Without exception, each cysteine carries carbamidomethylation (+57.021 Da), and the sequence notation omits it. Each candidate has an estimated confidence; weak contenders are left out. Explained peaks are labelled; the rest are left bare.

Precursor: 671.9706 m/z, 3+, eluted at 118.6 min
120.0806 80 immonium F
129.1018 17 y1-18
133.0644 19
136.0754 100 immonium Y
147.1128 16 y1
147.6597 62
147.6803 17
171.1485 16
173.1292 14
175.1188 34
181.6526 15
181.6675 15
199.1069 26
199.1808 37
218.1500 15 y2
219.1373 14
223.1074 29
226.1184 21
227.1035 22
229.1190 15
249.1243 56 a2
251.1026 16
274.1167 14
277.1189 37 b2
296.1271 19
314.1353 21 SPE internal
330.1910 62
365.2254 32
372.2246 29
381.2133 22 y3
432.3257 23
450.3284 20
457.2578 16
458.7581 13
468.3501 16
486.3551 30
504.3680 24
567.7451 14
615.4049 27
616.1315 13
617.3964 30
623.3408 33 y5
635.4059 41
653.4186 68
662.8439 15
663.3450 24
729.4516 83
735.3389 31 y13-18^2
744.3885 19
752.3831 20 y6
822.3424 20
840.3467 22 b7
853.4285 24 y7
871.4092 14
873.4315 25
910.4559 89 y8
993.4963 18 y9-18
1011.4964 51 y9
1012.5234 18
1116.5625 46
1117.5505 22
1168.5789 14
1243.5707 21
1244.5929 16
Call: FEYSPESYTGTELEYAK - 0.99
Modifications: none; Formula: C92H128N18O33; Calculated monoisotopic mass: 2012.8891 Da; Error: +0.4 ppm; Matched intensity: 35%; Bond coverage: 10 of 16; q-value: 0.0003; From protein: 2-isopropylmalate synthase (leuA, P9WQB3); Observed mass: 2012.890 Da

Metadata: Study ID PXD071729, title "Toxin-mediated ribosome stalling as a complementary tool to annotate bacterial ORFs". Sample source (organism): Mycobacterium tuberculosis H37Rv. Protease for the digest: trypsin. The mass spectrometer was Orbitrap Eclipse.